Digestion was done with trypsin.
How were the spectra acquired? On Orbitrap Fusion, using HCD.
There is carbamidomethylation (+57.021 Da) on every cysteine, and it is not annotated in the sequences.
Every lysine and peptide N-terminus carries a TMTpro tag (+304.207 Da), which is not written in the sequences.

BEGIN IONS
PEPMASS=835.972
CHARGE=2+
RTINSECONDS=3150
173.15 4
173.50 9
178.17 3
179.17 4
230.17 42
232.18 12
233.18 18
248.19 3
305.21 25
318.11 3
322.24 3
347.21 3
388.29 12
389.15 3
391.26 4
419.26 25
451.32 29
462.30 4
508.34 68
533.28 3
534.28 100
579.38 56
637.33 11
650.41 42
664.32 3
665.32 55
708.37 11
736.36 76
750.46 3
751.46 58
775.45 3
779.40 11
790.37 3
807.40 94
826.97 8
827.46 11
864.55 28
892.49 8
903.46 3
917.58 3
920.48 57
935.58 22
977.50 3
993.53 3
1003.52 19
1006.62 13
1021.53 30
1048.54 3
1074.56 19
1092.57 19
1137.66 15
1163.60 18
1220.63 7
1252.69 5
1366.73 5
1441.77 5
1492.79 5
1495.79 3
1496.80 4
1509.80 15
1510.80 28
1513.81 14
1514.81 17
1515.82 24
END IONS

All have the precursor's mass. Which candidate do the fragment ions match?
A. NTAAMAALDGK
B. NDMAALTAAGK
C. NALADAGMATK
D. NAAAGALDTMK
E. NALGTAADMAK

NDMAALTAAGK (B). Matches (b and y ions) = 6 for A, 20 for B, 5 for C, 4 for D and 4 for E.

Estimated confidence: 99%
Peak annotations: 451.32: y1, 508.34: y2, 579.38: y3, 650.41: y4, 751.46: y5, 864.55: y6, 935.58: y7, 1006.62: y8, 1137.66: y9, 1252.69: y10, 419.26: b1, 534.28: b2, 665.32: b3, 736.36: b4, 807.40: b5, 920.48: b6, 1021.53: b7, 1092.57: b8, 1163.60: b9, 1220.63: b10, 917.58: y7-H2O, 790.37: b5-NH3, 903.46: b6-NH3, 1003.52: b7-H2O, 1074.56: b8-H2O, 391.26: a1, 637.33: a3, 708.37: a4, 779.40: a5, 892.49: a6, 993.53: a7, 826.97: precursor-H2O²⁺, 827.46: precursor-NH3²⁺, 318.11: int DMA, 389.15: int DMAA, 305.21: whole tag